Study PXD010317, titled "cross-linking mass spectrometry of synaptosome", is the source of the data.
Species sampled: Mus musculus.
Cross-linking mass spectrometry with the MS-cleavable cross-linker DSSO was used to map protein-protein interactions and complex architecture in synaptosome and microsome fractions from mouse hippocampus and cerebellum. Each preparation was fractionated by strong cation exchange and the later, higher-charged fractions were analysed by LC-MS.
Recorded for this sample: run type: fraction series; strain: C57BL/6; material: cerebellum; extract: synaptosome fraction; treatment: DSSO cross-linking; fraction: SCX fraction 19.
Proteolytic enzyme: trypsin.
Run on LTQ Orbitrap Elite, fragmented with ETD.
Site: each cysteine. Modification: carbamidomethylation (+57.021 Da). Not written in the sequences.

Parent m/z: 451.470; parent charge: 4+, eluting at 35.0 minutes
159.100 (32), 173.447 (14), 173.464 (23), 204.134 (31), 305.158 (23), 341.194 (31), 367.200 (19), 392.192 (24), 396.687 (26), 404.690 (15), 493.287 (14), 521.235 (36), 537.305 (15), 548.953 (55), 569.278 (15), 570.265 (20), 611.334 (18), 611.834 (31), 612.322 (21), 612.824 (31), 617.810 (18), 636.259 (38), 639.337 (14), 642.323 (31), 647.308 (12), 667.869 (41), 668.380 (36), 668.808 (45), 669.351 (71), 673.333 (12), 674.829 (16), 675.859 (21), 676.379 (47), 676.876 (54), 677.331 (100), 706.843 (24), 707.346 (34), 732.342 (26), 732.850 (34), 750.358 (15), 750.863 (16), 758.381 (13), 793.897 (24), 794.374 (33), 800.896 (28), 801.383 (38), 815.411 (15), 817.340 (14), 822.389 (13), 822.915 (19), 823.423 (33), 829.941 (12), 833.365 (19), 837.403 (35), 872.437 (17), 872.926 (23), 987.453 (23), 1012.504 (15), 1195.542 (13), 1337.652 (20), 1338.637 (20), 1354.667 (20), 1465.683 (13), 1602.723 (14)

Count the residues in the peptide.
The peptide has 16 residues.

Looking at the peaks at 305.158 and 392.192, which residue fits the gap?
The interval measures 87.034 and matches serine (S), residue mass 87.032.

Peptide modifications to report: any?
Modifications to report: none.

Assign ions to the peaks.
z3 305.16
z4 392.19
z5 521.24
z6 636.26
z7(2+) 396.69
z11(2+) 617.81
z12(2+) 674.83
z13(2+) 732.34
c2 204.13
c3 341.19
c5 570.27
c9 1012.50
c11(2+) 642.32
c12(2+) 706.84
c13(2+) 750.36
c15(2+) 837.40
c12(2+) M+1 707.35
z13(2+) M+1 732.85
c13(2+) M+1 750.86

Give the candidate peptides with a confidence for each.
VSHDNLTVERDESSSK
Reliability: secure, 99%